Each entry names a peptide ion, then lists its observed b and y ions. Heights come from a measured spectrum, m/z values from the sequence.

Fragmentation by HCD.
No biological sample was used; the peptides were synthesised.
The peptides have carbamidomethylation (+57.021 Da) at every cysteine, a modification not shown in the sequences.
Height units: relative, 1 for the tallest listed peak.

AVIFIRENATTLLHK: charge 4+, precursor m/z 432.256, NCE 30
147.113 0.22 = y1+
171.113 0.37 = b2+
255.674 0.02 = y4++
284.172 0.37 = y2+
306.197 0.03 = y5++
356.721 0.02 = y6++
397.256 0.18 = y3+
432.586 0.02 = y11+++
472.272 0.05 = b8++
481.609 0.02 = y12+++
510.340 0.15 = y4+
519.303 0.02 = y13+++
591.833 0.10 = y10++
611.388 0.31 = y5+
648.375 0.67 = y11++
712.435 0.15 = y6+
721.909 1.00 = y12++
721.922 1.00 = b13++
778.451 0.03 = y13++
783.472 0.02 = y7+
1026.558 0.01 = y9+

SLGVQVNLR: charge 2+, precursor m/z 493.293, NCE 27
175.119 0.03 = y1+
201.123 0.29 = b2+
258.145 0.25 = b3+
288.203 0.02 = y2+
315.190 0.06 = y5++
357.213 0.07 = b4+
364.724 0.03 = y6++
393.235 0.02 = y7++
402.246 0.10 = y3+
449.777 0.05 = y8++
485.272 0.01 = b5+
501.314 0.20 = y4+
584.340 0.01 = b6+
629.373 0.61 = y5+
698.383 0.01 = b7+
728.441 0.09 = y6+
785.463 1.00 = y7+
811.467 0.01 = b8+
898.547 0.01 = y8+

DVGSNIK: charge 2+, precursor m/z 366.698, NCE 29
147.113 0.20 = y1+
215.103 0.10 = b2+
260.197 0.15 = y2+
374.240 0.06 = y3+
461.272 0.07 = y4+
518.293 1.00 = y5+
617.362 0.01 = y6+

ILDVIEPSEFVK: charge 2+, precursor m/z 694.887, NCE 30
147.113 0.28 = y1+
227.175 0.48 = b2+
342.202 1.00 = b3+
441.271 0.36 = b4+
522.292 0.07 = y4+
706.377 0.84 = y6+
835.420 0.67 = y7+
948.504 0.76 = y8+
1047.572 0.29 = y9+
1162.599 0.91 = y10+